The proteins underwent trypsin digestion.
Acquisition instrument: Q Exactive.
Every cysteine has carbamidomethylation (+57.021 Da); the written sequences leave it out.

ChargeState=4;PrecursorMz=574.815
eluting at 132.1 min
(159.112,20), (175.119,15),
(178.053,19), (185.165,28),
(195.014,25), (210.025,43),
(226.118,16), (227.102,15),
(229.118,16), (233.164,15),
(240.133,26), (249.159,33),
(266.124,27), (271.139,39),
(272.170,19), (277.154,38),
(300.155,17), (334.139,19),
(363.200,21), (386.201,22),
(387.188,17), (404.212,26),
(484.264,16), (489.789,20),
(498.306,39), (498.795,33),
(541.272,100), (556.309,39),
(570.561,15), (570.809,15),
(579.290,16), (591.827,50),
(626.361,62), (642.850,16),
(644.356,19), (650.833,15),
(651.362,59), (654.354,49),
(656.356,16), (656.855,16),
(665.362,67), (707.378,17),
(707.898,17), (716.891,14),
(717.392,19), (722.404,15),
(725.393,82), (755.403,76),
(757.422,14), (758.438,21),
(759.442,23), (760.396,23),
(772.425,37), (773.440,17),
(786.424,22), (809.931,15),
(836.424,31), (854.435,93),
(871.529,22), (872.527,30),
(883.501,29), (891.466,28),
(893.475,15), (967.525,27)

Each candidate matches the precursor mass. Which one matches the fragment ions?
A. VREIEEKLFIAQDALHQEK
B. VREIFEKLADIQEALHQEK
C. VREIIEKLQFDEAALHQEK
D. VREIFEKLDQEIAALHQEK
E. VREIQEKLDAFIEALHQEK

Candidate E, VREIQEKLDAFIEALHQEK.

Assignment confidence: 0.99
Peak labels: internal LD at 229.118, internal HQ at 266.124, y4 2+ at 271.139, internal LDA at 300.155, internal DAF at 334.139, y6 2+ at 363.200, y3-H2O at 386.201, y3-NH3 at 387.188, y3 at 404.212, y8 2+ at 484.264, b8-H2O 2+ at 489.789, b4 at 498.306, b8 2+ at 498.795, y4 at 541.272, b9 2+ at 556.309, prec-NH3 4+ at 570.561, prec-NH3 4+ iso1 at 570.809, b10 2+ at 591.827, b5 at 626.361, y11 2+ at 650.833, y5 at 654.354, b11-H2O 2+ at 656.356, b11-NH3 2+ at 656.855, b11 2+ at 665.362, y12 2+ at 707.378, y6 at 725.393, b6 at 755.403, b13 2+ at 786.424, y7-H2O at 836.424, y7 at 854.435, b7 at 883.501, y15-NH3 2+ at 891.466, y8 at 967.525